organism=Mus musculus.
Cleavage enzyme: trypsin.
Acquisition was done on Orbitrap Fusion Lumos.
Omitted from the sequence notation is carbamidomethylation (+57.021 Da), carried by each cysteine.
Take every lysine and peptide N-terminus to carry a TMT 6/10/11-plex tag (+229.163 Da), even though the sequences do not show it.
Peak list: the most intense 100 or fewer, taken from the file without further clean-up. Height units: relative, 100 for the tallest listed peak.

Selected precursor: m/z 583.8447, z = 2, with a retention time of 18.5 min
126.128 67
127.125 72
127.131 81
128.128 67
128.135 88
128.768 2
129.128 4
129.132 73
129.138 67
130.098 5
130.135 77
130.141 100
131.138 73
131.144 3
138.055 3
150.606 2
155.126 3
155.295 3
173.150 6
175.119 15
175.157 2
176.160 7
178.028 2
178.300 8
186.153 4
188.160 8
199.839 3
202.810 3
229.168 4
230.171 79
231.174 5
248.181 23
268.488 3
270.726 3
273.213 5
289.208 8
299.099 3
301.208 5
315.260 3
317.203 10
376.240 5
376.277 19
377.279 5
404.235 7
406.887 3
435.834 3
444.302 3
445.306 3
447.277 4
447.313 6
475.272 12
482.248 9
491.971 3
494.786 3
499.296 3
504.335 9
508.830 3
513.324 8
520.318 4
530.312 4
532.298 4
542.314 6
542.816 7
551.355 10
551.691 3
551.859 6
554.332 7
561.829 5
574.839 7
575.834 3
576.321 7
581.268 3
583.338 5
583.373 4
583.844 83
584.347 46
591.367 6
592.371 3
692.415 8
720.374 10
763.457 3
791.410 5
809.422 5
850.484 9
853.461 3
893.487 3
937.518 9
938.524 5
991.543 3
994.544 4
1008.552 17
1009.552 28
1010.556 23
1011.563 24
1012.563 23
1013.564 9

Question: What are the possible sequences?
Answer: SSATSGAK
How sure: very strong, 99%

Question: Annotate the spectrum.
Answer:
376.277 y1
447.313 y2
504.335 y3
591.367 y4
692.415 y5
763.457 y6
850.484 y7
317.203 b1
404.235 b2
475.272 b3
576.321 b4
720.374 b6
791.410 b7
289.208 a1
376.240 a2
447.277 a3
574.839 precursor-H2O(2+)
583.844 precursor(2+)
230.171 intact tag
126.128 tag reporter
127.125 tag reporter
127.131 tag reporter
128.128 tag reporter
128.135 tag reporter
129.128 tag reporter
129.132 tag reporter
129.138 tag reporter
130.135 tag reporter
130.141 tag reporter
131.138 tag reporter
131.144 tag reporter
231.174 intact tag 13C
377.279 y1 13C
584.347 precursor(2+) 13C
592.371 y4 13C